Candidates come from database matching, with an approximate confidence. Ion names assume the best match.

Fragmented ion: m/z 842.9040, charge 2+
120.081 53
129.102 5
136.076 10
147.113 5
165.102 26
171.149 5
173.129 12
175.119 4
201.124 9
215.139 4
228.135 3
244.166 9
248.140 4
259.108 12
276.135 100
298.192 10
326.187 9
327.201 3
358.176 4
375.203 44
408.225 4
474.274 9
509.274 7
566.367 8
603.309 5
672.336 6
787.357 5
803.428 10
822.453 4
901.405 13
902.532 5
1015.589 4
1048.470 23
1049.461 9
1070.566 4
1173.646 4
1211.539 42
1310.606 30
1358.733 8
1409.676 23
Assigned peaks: 147.113 = y1, 408.225 = y3, 509.274 = y4, 672.336 = y5, 787.357 = y6, 901.405 = y7, 1048.470 = y8, 1211.539 = y9, 1310.606 = y10, 1409.676 = y11, 276.135 = b2, 375.203 = b3, 474.274 = b4, 129.102 = y1-H2O, 259.108 = b2-NH3, 358.176 = b3-NH3, 248.140 = a2, 228.135 = internal QV, 327.201 = internal QVV, 120.081 = imm(F), 136.076 = imm(Y)
Assignment: FQVVYFNDYTNFK
Match probability: 99%
Calculated mass: 1683.7933 Da; Error: +0.1 ppm; Share of listed intensity explained: 73%; Backbone bonds with an ion: 10 of 12; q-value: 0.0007; Protein match: C-type lectin (WBGene00305223, A0A8R1Z6E8); Organism: Pristionchus pacificus; Residues the ladder does not order: F1-Q2, N11-F12

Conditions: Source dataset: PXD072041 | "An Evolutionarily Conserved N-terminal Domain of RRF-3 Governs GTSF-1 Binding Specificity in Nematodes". The study's record names Caenorhabditis briggsae and Pristionchus pacificus. Sample conditions: material: whole animals (gravid adults); genotype: wild type; treatment: IgG control (rabbit IgG); time: adult; extract: immunoprecipitation. The peptides come from proteins digested with trypsin. Acquisition: HCD on Q Exactive Plus.